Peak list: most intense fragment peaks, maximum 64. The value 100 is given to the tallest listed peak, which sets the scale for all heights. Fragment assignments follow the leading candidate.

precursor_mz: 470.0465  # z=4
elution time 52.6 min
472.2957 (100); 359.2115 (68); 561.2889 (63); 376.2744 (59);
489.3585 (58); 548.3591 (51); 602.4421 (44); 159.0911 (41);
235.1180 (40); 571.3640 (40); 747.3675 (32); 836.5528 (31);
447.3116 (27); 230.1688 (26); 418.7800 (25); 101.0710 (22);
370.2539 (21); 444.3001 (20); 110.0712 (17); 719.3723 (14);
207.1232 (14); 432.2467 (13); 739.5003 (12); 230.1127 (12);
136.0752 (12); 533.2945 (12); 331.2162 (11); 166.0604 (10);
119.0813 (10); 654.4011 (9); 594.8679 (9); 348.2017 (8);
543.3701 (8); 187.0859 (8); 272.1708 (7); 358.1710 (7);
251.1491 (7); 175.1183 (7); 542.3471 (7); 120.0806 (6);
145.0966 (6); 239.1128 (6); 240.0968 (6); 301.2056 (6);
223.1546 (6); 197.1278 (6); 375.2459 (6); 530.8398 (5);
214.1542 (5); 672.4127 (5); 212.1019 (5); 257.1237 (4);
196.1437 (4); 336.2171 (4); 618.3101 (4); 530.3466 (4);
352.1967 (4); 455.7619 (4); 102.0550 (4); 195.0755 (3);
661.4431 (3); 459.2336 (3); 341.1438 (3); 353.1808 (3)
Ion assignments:
y1 +K[+229.1629] 376.2744
y2 +L 489.3585
y3 +L 602.4421
y4 +H 739.5003
y4^2+ 370.2539
y5 +P 836.5528
y5^2+ 418.7800
b1 +[+229.1629]-E 359.2115
b2 +L 472.2957
b3 +V 571.3640
b4 +T 672.4127
y7-17^2+ 530.8398
y8-17^2+ 594.8679
b4-18 654.4011
a1 331.2162
a2 444.3001
a3 543.3701
PH-28 internal 207.1232
TQ-18 internal 212.1019
HL-28 internal 223.1546
TQ internal 230.1127
PH internal 235.1180
HL internal 251.1491
QQ internal 257.1237
LPH internal 348.2017
TQQ internal 358.1710
imm Q 101.0710
imm E 102.0550
imm H 110.0712
whole tag 230.1688
ID: [+229.1629]-ELVTQQLPHLLK[+229.1629]
P(correct): 0.99
PTMs: a TMT 6/10/11-plex tag on the N-terminus and a TMT 6/10/11-plex tag on K12
Precursor error: +0.9 ppm
Intensity explained: 63%
Backbone bonds with an ion: 9 of 11
Protein match: Protein S100-A13 (S100A13, Q99584)
Species: Homo sapiens
Neutral mass: 1876.157 Da
Residues whose order the peaks leave open: Q5-L7
Likely also present: [+229.1629]-AMEWITAK[+229.1629]/3 at m/z 469.94, with b2 432.2467, y2 447.3116, y3 548.3591, b3 561.2889, y4 661.4431, b4 747.3675

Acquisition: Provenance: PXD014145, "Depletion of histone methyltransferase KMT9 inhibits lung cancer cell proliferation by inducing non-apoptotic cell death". Sample source (organism): Homo sapiens. Cleavage enzyme: trypsin. Recorded with HCD fragmentation (instrument: Q Exactive).